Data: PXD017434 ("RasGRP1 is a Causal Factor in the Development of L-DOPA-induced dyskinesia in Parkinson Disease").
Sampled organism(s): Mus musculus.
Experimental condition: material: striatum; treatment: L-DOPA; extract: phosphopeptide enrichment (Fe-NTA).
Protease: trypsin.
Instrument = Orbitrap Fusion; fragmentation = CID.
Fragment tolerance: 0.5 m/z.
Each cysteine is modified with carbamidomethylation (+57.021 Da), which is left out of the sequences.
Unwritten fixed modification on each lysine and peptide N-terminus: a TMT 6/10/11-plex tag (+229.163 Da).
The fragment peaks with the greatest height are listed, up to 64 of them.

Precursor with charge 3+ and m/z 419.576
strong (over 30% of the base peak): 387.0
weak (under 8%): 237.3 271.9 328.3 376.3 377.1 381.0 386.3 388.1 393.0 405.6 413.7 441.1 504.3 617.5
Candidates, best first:
1. RSS[Phospho]IGAK [about even, 50%]
2. RSS[Phospho]LGAK [less likely, 35%]
3. RS[Phospho]SLGAK [less likely, 15%]
Measured neutral mass: 1255.706 Da
Peak labels, taking the likeliest candidate: 271.9 = b3-H3PO4^2 | 328.3 = b4-H3PO4^2 | 387.0 = prec-H3PO4^3 | 504.3 = y3 | 617.5 = y4